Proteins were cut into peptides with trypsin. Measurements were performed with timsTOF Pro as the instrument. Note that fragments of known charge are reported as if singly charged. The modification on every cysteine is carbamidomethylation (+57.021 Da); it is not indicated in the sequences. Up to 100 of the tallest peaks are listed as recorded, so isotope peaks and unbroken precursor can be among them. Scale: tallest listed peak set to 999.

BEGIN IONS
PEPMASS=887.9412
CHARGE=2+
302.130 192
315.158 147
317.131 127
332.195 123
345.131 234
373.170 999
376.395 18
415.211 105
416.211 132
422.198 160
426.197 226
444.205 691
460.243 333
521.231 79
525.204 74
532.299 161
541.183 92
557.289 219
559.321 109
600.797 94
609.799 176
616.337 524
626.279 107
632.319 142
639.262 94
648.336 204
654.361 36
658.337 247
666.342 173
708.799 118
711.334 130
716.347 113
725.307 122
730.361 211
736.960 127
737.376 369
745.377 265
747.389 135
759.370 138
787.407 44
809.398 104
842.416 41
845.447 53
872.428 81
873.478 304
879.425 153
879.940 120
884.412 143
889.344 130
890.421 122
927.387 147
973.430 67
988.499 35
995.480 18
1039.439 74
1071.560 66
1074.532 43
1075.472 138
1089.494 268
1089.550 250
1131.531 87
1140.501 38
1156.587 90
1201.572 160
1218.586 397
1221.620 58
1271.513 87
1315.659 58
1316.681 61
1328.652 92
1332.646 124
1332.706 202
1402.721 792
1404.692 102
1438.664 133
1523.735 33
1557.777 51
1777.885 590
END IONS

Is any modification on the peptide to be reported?
No, there is none to report.

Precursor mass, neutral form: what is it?
That works out to 1773.868 Da: (m/z − 1.00728) × 2.

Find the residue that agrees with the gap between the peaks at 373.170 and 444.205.
That is a gap of 71.035, so it matches alanine (A) (residue mass 71.037).

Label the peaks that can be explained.
b3: 302.130
y3: 332.195
b4: 373.170
a5: 416.211
b5-H2O: 426.197
b5: 444.205
y4: 460.243
b6: 557.289
y5: 559.321
y11-H2O++: 600.797
y11++: 609.799
y6: 616.337
y12++: 666.342
y14++: 737.376
y7: 745.377
y8: 873.478
prec-NH3++: 879.425
b9-H2O: 884.412
y9: 988.499
y10: 1089.550
y11-NH3: 1201.572
y11: 1218.586
y13: 1402.721

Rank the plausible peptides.
SDVAAIETDKEGVQNAK
Match probability: 0.99